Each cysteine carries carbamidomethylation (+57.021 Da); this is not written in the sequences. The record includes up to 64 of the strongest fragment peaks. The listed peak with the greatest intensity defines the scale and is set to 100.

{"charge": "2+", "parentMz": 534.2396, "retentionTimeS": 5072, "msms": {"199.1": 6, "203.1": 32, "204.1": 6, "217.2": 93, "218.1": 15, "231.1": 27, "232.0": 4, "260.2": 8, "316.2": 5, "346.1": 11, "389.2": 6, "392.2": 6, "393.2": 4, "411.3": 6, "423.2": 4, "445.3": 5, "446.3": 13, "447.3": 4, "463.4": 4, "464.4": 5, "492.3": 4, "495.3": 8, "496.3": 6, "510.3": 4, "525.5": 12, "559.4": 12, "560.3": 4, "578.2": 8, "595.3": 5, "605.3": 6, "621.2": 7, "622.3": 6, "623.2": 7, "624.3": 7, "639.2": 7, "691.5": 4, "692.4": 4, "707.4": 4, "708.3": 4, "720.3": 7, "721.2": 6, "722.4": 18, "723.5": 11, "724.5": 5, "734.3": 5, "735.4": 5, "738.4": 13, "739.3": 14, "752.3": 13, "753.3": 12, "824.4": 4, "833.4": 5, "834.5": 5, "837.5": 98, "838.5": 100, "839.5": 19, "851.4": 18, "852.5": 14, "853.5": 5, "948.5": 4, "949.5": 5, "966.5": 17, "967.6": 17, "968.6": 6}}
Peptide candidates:
#1 IDCFSEVPT (prob. 99%)
Modified residues: only the fixed ones | Elemental formula: C46H70N10O17S | Precursor mass error: +0.5 ppm | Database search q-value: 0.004 | Source protein: Nucleolar protein 56 (NOP56, O00567) | Species: Homo sapiens | Observed mass: 1066.465 Da | Termini: one end was not made by the enzyme | Residues the ladder does not order: I1-C3, F4-S5
Fragment matches: 199.1 (y2-H2O+), 217.2 (y2+), 316.2 (y3+), 389.2 (b3+), 445.3 (y4+), 525.5 (precursor-H2O++), 605.3 (b5-H2O+), 623.2 (b5+), 734.3 (b6-H2O+), 752.3 (b6+), 833.4 (b7-H2O+), 851.4 (b7+), 948.5 (b8+)

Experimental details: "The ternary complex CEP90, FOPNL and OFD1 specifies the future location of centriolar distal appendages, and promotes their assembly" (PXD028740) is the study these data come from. The sample derives from Homo sapiens. Conditions of this sample: strain: HEK293 Flp-In T-REx; material: centrosome-nucleus complexes; extract: streptavidin pull-down (BioID). Digested with trypsin. MS/MS on Orbitrap Fusion, fragmentation by CID. Fragment masses are of low resolution, good to about 0.5 m/z.